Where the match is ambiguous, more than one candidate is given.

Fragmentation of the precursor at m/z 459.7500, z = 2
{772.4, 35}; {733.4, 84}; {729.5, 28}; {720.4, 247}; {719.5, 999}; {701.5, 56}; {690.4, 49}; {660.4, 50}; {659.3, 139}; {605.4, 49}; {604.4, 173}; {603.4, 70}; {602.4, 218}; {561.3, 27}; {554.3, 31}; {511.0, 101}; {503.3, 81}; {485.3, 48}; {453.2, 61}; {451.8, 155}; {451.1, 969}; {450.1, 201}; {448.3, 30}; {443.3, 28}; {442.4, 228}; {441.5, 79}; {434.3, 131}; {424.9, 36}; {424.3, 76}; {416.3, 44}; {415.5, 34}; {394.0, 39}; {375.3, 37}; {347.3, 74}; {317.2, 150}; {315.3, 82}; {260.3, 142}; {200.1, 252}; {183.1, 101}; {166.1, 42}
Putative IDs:
1) AQDGLSSIK, probability 99%
Modified residues: none
Chemical formula: C38H67N11O15
Precursor mass error: +4.0 ppm
Explained intensity: 68%
Bonds covered: 7 of 8
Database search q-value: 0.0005
Observed mass: 917.485 Da
Marked peaks:
| m/z | ion |
|---|---|
| 260.3 | y2 |
| 347.3 | y3 |
| 434.3 | y4 |
| 604.4 | y6 |
| 719.5 | y7 |
| 424.3 | y8(2+) |
| 200.1 | b2 |
| 315.3 | b3 |
| 485.3 | b5 |
| 659.3 | b7 |
| 772.4 | b8 |
| 416.3 | y4-H2O |
| 701.5 | y7-H2O |
| 183.1 | b2-NH3 |
| 554.3 | b6-H2O |
| 451.1 | parent-H2O(2+) |
| 605.4 | y6+i |
| 660.4 | b7+i |
| 720.4 | y7+i |

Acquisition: The sample comes from Magallana gigas. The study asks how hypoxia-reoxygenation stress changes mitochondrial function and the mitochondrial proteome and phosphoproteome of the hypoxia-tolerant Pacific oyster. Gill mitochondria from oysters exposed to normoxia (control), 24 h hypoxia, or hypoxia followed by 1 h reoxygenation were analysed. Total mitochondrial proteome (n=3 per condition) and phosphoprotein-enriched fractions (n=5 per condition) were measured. Sample conditions: material: gill mitochondria; extract: phosphoprotein-enriched mitochondrial proteins. enzyme=trypsin. Fragment masses are of low resolution, good to about 0.5 m/z.